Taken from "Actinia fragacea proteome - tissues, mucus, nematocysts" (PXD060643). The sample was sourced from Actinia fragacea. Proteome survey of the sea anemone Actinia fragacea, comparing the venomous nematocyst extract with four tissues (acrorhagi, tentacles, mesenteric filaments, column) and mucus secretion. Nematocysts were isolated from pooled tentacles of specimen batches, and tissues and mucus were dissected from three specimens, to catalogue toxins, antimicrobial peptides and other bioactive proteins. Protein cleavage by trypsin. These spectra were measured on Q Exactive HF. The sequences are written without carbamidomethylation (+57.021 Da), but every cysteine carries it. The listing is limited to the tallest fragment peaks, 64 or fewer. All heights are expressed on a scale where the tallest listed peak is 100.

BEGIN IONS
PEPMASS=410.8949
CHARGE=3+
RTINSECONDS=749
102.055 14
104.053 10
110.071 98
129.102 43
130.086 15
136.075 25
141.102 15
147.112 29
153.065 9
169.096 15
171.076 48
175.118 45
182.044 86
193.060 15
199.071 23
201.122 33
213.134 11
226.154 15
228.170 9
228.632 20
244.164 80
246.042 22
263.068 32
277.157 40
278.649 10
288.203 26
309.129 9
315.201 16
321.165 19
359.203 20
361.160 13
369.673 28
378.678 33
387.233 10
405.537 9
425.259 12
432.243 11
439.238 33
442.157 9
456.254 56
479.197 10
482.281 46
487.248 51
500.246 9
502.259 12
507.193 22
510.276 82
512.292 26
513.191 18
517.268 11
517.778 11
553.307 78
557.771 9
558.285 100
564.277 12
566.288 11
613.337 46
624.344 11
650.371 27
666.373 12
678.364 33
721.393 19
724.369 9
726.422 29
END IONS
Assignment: RGPQAPAPPPSR
Est. probability: 99%
Modifications: none
Calculated mass: 1229.6629 Da
Share of listed intensity explained: 29%
Bonds covered: 7 of 11
Precursor neutral mass: 1229.663 Da
Peaks accounted for: 510.28 [b5], 553.31 [y5], 456.25 [y4], 482.28 [a5], 175.12 [y1], 277.16 [y5^2], 439.24 [b4], 678.36 [b7], 650.37 [a7], 228.63 [y4^2], 359.20 [y3], 721.39 [y7], 624.34 [y6]